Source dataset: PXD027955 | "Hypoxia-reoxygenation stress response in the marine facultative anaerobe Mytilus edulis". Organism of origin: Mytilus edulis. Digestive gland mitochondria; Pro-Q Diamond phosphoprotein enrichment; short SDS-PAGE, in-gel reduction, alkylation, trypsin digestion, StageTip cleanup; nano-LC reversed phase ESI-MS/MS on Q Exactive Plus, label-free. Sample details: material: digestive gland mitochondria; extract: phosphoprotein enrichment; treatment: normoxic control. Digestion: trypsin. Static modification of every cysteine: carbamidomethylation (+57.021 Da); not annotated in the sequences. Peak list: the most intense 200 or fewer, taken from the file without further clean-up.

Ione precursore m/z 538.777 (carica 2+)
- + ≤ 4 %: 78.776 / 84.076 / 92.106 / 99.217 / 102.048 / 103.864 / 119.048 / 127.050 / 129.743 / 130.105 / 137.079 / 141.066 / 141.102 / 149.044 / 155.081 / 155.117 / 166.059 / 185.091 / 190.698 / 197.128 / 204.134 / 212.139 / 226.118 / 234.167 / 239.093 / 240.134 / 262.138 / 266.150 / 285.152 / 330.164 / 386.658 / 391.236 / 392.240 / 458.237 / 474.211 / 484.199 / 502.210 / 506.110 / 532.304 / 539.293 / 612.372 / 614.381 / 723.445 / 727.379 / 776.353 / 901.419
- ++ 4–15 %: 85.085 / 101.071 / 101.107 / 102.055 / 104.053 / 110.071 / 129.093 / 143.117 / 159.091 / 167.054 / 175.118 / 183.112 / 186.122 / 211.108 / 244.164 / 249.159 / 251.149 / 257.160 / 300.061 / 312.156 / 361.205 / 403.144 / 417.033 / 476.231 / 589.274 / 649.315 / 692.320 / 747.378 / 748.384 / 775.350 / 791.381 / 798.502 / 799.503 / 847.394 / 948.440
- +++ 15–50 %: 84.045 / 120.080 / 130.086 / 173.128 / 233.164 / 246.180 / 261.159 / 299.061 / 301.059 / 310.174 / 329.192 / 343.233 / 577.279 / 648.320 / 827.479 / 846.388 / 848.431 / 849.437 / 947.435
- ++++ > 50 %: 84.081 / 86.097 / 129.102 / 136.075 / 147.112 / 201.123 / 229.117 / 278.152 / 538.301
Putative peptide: VETVATDDVK, near certain, 99%
Modifications: none
Intensity explained: 42%
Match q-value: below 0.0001
Neutral mass: 1075.539 Da
Peak labels: Imm-E-H2O 84.045; Imm-K-NH3 84.081; Imm-K-NH3 iso1 85.085; Imm-K 101.107; Imm-E 102.055; y1-H2O 129.102; y1-NH3 130.086; y1-H2O iso1 130.105; y1 147.112; a2 201.123; b2-H2O 211.108; b2 229.117; y2 246.180; b3-H2O 312.156; b3 330.164; y3 361.205; int ATDD 403.144; y4 476.231; y5 577.279; y6 648.320; y7 747.378; y7 iso1 748.384; y8 848.431; y8 iso1 849.437